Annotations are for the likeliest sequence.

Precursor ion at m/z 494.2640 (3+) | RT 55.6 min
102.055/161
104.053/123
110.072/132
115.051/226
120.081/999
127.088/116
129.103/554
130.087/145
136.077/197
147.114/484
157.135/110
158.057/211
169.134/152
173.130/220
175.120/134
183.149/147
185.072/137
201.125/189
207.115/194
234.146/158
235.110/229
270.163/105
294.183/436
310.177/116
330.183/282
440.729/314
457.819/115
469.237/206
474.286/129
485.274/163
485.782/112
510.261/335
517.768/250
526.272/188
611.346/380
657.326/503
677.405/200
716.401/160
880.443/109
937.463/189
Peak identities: 175.12 y1+ +R; 474.29 y3+ +WI; 611.35 y4+ +H; 880.44 y7+ +PGN[+0.9840]; 440.73 y7++; 937.46 y8+ +G; 469.24 y8++; 517.77 y9++ +P; 235.11 b2+ +FS; 330.18 b3-H2O+; 207.12 a2+; 110.07 immonium H; 120.08 immonium F
Possible peptides:
* FSLVPGPGN[+0.9840]HWIR, probability 0.95
PTMs: deamidation on N9
Molecular formula: C70H101N19O17
Monoisotopic mass: 1479.7623 Da
Precursor mass error: +5.3 ppm
Matched intensity: 38%
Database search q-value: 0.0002
From protein: Mitochondrial chaperone BCS1 (BCS1, P32839)
Residues: 132-144
Organism: Saccharomyces cerevisiae
Observed mass: 1479.770 Da
Residues whose order the peaks leave open: F1-S2, L3-V4, P7-N9, W11-I12

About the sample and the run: The analysed material came from Saccharomyces cerevisiae. Sample conditions: material: mitochondria; genotype: wild type; method: Orbitrap Exploris 480, DDA positive mode. Proteins were proteolysed with trypsin. MS/MS fragmentation: HCD.